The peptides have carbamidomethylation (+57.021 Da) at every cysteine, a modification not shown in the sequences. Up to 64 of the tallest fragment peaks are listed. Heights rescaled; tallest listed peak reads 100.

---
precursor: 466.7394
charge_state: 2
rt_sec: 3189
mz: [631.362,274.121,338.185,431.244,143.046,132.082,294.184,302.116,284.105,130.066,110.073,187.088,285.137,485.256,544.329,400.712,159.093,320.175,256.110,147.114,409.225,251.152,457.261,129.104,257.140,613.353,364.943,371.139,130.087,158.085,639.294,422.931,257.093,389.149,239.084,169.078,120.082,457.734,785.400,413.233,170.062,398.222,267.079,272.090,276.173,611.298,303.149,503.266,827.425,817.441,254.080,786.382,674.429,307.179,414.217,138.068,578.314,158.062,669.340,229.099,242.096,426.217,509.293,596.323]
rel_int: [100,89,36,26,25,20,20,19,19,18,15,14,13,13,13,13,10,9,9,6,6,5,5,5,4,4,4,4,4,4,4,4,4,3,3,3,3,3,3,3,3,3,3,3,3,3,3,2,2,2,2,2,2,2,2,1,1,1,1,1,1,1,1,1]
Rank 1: DWSLHFK - confident
Modified residues: none
Calculated monoisotopic mass: 931.4552 Da
Intensity explained: 76%
Cleavages seen: 6 of 6
Species: Homo sapiens
Observed mass: 931.464 Da
Residues whose order the peaks leave open: none
Interpreted peaks: 147.114 [y1] | 294.184 [y2] | 431.244 [y3] | 544.329 [y4] | 631.362 [y5] | 817.441 [y6] | 409.225 [y6 2+] | 302.116 [b2] | 389.149 [b3] | 639.294 [b5] | 129.104 [y1-H2O] | 130.087 [y1-NH3] | 276.173 [y2-H2O] | 413.233 [y3-H2O] | 414.217 [y3-NH3] | 613.353 [y5-H2O] | 307.179 [y5-H2O 2+] | 400.712 [y6-NH3 2+] | 284.105 [b2-H2O] | 371.139 [b3-H2O] | 274.121 [a2] | 611.298 [a5] | 457.734 [precursor-H2O 2+] | 251.152 [int. LH] | 257.140 [int. HF-CO] | 285.137 [int. HF] | 320.175 [int. SLH-H2O] | 338.185 [int. SLH] | 398.222 [int. LHF] | 485.256 [int. SLHF] | 110.073 [immonium H] | 120.082 [immonium F] | 159.093 [immonium W]

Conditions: Species: Homo sapiens. The data were collected using HCD fragmentation.